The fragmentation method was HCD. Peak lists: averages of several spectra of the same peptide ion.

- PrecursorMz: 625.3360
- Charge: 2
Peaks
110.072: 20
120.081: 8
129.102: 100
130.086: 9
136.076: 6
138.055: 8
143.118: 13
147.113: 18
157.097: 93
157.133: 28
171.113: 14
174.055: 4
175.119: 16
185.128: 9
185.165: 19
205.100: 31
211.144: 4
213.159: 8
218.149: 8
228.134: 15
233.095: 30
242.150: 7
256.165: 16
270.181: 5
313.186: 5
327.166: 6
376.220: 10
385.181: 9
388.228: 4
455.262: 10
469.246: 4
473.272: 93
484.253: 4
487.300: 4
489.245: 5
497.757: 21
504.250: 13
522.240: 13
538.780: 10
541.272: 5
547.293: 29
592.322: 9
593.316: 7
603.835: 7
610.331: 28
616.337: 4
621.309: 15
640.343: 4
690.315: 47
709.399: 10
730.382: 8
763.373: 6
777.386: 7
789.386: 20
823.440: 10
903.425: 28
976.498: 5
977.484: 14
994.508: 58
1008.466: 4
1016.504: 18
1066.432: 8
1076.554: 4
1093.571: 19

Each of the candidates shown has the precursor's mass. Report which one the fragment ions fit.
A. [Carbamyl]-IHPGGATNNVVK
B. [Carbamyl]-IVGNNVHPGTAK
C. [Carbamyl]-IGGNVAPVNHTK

Answer B: [Carbamyl]-IVGNNVHPGTAK.

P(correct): 99%
Ions assigned:
m/z 110.072: imm(H)
m/z 129.102: a_1
m/z 130.086: y_1-NH3
m/z 147.113: y_1
m/z 157.097: b_1
m/z 218.149: y_2
m/z 256.165: b_2
m/z 313.186: b_3
m/z 327.166: internal PGTA
m/z 376.220: y_4
m/z 385.181: internal VGNN
m/z 455.262: y_5-H2O
m/z 469.246: y_9++
m/z 473.272: y_5
m/z 489.245: y_10-NH3++
m/z 497.757: y_10++
m/z 538.780: y_11-NH3++
m/z 541.272: b_5
m/z 547.293: y_11++
m/z 592.322: y_6-H2O
m/z 593.316: y_6-H2O M+1
m/z 610.331: y_6
m/z 640.343: b_6
m/z 709.399: y_7
m/z 823.440: y_8
m/z 976.498: y_10-H2O
m/z 977.484: y_10-NH3
m/z 994.508: y_10
m/z 1076.554: y_11-NH3
m/z 1093.571: y_11